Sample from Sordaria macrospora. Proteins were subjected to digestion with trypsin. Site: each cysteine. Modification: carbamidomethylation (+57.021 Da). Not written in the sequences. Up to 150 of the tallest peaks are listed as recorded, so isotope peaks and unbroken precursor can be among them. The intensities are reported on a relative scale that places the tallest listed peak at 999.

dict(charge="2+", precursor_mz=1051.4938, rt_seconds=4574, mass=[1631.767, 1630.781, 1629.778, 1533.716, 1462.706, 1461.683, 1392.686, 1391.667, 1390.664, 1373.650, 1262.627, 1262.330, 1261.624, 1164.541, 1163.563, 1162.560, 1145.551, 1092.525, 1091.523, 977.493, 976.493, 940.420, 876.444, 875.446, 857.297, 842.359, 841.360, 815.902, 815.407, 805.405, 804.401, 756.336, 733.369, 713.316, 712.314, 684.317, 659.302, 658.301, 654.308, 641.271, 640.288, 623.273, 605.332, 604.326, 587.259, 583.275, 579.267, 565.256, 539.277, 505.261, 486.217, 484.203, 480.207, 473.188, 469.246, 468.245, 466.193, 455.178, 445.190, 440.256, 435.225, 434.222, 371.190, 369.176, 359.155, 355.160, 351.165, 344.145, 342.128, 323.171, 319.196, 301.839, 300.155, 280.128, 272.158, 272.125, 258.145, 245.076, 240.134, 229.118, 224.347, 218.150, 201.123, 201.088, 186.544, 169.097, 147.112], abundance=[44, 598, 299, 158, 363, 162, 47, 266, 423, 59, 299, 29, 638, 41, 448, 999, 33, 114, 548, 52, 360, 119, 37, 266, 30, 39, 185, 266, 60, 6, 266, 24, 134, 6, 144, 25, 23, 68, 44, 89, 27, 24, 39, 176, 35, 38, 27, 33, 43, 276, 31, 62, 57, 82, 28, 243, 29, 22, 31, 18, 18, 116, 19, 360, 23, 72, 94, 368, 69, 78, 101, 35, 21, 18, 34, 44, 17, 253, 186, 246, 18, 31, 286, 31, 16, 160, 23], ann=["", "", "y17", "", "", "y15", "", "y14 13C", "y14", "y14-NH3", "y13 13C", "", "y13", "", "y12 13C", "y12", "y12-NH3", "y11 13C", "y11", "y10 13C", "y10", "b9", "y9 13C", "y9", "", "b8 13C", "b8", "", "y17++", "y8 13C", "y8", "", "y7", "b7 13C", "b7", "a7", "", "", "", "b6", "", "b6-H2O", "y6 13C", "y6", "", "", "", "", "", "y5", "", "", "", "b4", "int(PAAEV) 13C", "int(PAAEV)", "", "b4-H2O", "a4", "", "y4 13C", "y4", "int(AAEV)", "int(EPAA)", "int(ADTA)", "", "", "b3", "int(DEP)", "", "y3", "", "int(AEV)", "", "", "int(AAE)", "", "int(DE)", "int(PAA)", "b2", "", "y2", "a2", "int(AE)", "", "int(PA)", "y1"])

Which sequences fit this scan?
DLDEPAAEVADTAAEVADTAK (99%)

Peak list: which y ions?
y1, y2, y3, y4, y5, y6, y7, y8, y9, y10, y11, y12, y13, y14, y15 and y17.

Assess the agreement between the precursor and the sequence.
The m/z should be 1051.4922 in theory, so the error is +1.5 ppm.

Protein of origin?
AMP-activated protein kinase glycogen-binding domain-containing protein (SMACR_07073, A0A8S8ZLW7), residues 977 to 997.